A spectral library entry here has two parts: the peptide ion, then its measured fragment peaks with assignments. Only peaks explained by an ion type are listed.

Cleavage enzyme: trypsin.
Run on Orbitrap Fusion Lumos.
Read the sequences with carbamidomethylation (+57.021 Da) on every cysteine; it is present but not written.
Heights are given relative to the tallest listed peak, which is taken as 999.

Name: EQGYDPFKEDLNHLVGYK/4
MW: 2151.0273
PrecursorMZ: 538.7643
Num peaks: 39
102.05 45 a1
110.07 106 H immonium
120.08 37 F immonium
129.10 169 y1-H2O
130.09 81 y1-NH3
136.08 275 Y immonium
147.11 89 y1
193.10 223 int(GY-CO)
217.13 87 int(PF-CO)
221.09 73 int(GY)
240.10 141 b2-H2O
245.13 36 int(PF)
279.10 43 int(YD)
297.12 44 b3-H2O
310.18 36 y2
336.12 60 int(GYD)
367.20 120 y3
466.26 146 y4
558.95 57 y14+++
559.28 65 y14+++ iso1
579.35 116 y5
617.29 53 int(PFKED)
649.84 33 y11-NH3++
658.35 121 y11++
716.41 139 y6
830.45 87 y7
926.51 41 y8-NH3
943.53 73 y8
1058.55 34 y9
1169.58 56 y10-H2O
1187.60 139 y10
1315.69 24 y11
1462.77 149 y12
1542.80 116 y13-NH3
1559.82 999 y13
1656.83 44 y14-H2O
1674.85 126 y14
1877.91 40 y16-NH3
1894.93 260 y16
Confidence: 99%

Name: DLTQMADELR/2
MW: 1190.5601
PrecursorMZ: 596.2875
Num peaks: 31
101.07 36 Q immonium
158.09 19 y1-NH3
175.12 113 y1
201.12 812 a2
212.10 48 int(TQ-H2O)
229.12 289 b2
230.11 242 int(TQ)
245.08 21 int(DE)
271.17 32 y2-NH3
288.20 233 y2
312.16 115 b3-H2O
316.11 21 int(ADE)
330.16 84 b3
361.15 23 int(TQM)
399.24 16 y3-H2O
417.25 233 y3
440.21 66 b4-H2O
458.22 26 b4
473.23 20 y8-H2O++
515.25 15 y4-NH3
532.27 209 y4
589.26 16 b5
603.31 644 y5
717.32 24 y6-NH3
734.35 999 y6
844.40 45 y7-H2O
845.38 272 y7-NH3
862.41 396 y7
945.44 39 y8-H2O
946.43 45 y8-NH3
963.45 482 y8
Confidence: 99%

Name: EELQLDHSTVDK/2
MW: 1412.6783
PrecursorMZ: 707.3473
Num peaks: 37
101.07 105 Q immonium
102.05 86 a1
110.07 67 H immonium
129.10 232 y1-H2O
130.09 198 y1-NH3
147.11 408 y1
231.10 500 a2
241.08 299 b2-H2O
242.15 371 int(LQ)
244.13 94 y2-H2O
253.09 61 int(DH)
259.09 930 b2
262.14 532 y2
354.17 303 b3-H2O
361.21 92 y3
371.19 150 int(ELQ)
372.18 113 b3
462.26 190 y4
482.22 107 b4-H2O
500.24 67 b4
512.75 122 y9-H2O++
549.28 357 y5
668.33 62 y6-H2O
686.34 567 y6
801.37 704 y7
914.45 999 y8
1024.51 93 y9-H2O
1025.49 713 y9-NH3
1035.47 145 b9-H2O
1042.51 411 y9
1053.49 105 b9
1134.54 115 b10-H2O
1152.56 94 b10
1155.60 640 y10
1266.63 84 y11-H2O
1267.58 134 b11
1284.64 80 y11
Confidence: 99%

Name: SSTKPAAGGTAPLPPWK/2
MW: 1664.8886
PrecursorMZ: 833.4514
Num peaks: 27
129.10 758 y1-H2O
141.10 25 int(PA-CO)
147.11 21 y1
169.10 29 int(PA)
175.07 23 b2
212.14 208 int(TK-H2O)
230.15 268 int(TK)
240.13 37 int(PAA)
258.11 77 b3-H2O
333.19 47 y2
430.24 123 y3
455.22 27 int(PAAGGT)
501.26 31 b5
509.29 60 y4-H2O
527.30 999 y4
631.84 48 y13++
643.34 39 b7
695.90 42 y14++
737.43 234 y6
929.46 50 b11
966.53 28 y9
1023.55 87 y10
1094.60 71 y11
1111.61 36 a13
1139.61 47 b13
1165.62 61 y12
1262.69 811 y13
Confidence: 99%

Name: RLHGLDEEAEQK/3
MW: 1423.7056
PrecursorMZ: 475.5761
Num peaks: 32
101.07 62 Q immonium
102.05 175 E immonium
110.07 114 H immonium
129.10 536 y1-H2O
130.09 132 y1-NH3
147.11 184 y1
204.13 359 b3++
232.64 330 b4++
257.16 135 y2-H2O
258.14 280 y2-NH3
270.19 126 b2
289.18 74 b5++
329.15 48 int(AEQ)
330.13 104 int(EEA)
374.12 80 int(DEE)
386.20 66 y3-H2O
404.21 58 y3
407.25 273 b3
445.16 54 int(DEEA)
464.27 608 b4
549.36 58 a5
577.35 88 b5
604.29 181 y5
692.38 999 b6
733.33 141 y6
821.42 407 b7
848.36 340 y7
922.48 68 a8
932.46 92 b8-H2O
950.47 134 b8
1021.50 268 b9
1424.71 211 precursor
Confidence: 99%